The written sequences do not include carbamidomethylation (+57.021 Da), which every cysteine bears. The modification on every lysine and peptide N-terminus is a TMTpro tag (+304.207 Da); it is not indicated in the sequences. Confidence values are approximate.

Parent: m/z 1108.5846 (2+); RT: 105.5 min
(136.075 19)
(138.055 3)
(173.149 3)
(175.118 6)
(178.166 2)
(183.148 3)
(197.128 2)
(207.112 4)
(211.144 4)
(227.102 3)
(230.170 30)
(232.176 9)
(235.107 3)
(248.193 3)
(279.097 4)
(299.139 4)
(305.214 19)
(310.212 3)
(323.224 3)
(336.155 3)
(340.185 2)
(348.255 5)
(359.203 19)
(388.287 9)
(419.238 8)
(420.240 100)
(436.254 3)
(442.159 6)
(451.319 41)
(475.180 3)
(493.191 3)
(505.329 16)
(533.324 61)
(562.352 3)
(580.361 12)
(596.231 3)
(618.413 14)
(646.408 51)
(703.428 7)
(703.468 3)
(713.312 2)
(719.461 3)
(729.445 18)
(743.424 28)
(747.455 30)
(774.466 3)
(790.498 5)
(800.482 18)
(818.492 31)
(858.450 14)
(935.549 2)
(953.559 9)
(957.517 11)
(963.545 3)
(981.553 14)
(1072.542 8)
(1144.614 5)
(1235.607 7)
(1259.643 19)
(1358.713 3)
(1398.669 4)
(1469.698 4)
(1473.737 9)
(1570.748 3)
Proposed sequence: DLLTAYYDVDYEK (prob. 99%)
Modified residues: only the fixed ones
Elemental formula: C90[13C]14H156N16[15N]4O32
Theoretical neutral mass: 2215.1546 Da
Cleavages seen: 12 of 12
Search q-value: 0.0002
Taxon: Mus musculus
Precursor neutral mass: 2215.155 Da
Order not shown by the fragments: none
Ion assignments: 136.075 (Imm-Y); 207.112 (AY-CO internal); 235.107 (AY internal); 279.097 (YD internal); 305.214 (tag ion); 336.155 (TAY internal); 420.240 (b1); 442.159 (YYD internal); 451.319 (y1); 493.191 (YDVD internal); 505.329 (a2); 533.324 (b2); 562.352 (y2-H2O); 580.361 (y2); 618.413 (a3); 646.408 (b3); 719.461 (a4); 729.445 (b4-H2O); 743.424 (y3); 747.455 (b4); 790.498 (a5); 800.482 (b5-H2O); 818.492 (b5); 858.450 (y4); 953.559 (a6); 957.517 (y5); 963.545 (b6-H2O); 981.553 (b6); 1072.542 (y6); 1144.614 (b7); 1235.607 (y7); 1259.643 (b8); 1358.713 (b9); 1398.669 (y8); 1469.698 (y9); 1473.737 (b10); 1570.748 (y10)

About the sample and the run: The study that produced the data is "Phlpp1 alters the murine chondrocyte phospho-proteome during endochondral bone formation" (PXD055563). The sample was prepared from Mus musculus. Conditions of this sample: material: chondrocytes; extract: total protein (unenriched); fraction: 02. The peptides come from proteins digested with trypsin. Spectra from Orbitrap Fusion Lumos.